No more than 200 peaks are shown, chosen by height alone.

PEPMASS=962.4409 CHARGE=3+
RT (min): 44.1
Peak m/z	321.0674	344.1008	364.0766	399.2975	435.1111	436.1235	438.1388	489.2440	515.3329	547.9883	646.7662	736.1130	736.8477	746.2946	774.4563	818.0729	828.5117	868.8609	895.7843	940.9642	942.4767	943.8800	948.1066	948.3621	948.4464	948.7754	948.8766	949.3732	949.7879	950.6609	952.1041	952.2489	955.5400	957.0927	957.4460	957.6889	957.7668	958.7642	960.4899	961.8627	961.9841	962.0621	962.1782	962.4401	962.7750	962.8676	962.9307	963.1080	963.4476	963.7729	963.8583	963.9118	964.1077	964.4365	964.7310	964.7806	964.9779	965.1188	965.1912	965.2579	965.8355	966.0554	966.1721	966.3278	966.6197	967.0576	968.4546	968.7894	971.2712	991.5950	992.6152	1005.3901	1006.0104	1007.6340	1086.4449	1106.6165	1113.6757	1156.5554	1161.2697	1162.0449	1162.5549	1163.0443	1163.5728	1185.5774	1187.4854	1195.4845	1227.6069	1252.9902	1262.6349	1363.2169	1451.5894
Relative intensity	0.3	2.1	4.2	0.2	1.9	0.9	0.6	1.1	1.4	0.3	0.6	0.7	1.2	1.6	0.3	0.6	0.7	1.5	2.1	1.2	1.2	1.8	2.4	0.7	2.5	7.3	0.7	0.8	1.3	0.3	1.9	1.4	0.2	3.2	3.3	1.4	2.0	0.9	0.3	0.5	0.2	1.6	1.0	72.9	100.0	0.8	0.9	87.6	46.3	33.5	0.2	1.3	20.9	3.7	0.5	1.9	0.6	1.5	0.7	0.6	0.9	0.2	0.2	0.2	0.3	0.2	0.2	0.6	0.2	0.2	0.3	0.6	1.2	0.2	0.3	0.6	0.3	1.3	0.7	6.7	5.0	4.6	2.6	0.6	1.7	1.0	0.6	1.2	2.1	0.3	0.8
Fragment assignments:
b2+ 364.0766
b3+ 435.1111
y4+ 515.3329
b10++ 646.7662
y15++ 940.9642
p+++ 962.4401
p+++ 13C 962.7750
p+++ 13C2 963.1080
p+++ 13C3 963.4476
y8+ 991.5950
b8+ 1005.3901
y9+ 1106.6165
y19++ 1162.0449
y19++ 13C 1162.5549
Peptide: [Carbamyl]-C[Carbamidomethyl]C[Carbamidomethyl]AKPESERMPC[Carbamidomethyl]TEDYLSLILNR
Chance of being right: 40%
Observed mass: 2884.301 Da

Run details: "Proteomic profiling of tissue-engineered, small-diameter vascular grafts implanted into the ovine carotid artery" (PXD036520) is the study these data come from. The analysed material came from Ovis aries. The peptides result from digestion with trypsin. The experiment used timsTOF Pro as its mass spectrometer.